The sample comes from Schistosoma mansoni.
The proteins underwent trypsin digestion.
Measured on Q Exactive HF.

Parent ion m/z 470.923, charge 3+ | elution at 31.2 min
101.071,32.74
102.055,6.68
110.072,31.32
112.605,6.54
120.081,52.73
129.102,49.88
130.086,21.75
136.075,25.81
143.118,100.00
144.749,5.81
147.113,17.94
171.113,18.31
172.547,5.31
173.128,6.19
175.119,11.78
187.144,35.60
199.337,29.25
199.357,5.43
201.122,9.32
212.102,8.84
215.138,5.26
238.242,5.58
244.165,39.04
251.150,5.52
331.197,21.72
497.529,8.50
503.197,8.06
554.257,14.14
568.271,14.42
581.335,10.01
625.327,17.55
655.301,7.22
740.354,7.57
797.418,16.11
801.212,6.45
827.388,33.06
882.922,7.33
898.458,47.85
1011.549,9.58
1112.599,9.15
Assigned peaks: {"y1 +K": 147.113, "y2 +P": 244.165, "y3 +S": 331.197, "y5 +HL": 581.335, "y7 +SE": 797.418, "y8 +T": 898.458, "y9 +L": 1011.549, "y10 +T": 1112.599, "b2 +AV": 171.113, "y1-H2O": 129.102, "y1-NH3": 130.086, "a2": 143.118, "internal LS-CO": 173.128, "internal TL-CO": 187.144, "internal LS": 201.122, "internal TL": 215.138, "internal HL": 251.150, "Imm-Q": 101.071, "Imm-E": 102.055, "Imm-H": 110.072}
Top candidate: AVQTLTSEHLSPK, probability 0.99
Mods: none | Elemental formula: C61H103N17O21 | Calculated mass: 1409.7514 Da | Backbone bonds with an ion: 9 of 12 | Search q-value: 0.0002 | Protein match: Large ribosomal subunit protein uL29m (G4VDE9) | Species: Schistosoma mansoni | Residues whose order the peaks leave open: A1-V2, S7-E8, H9-L10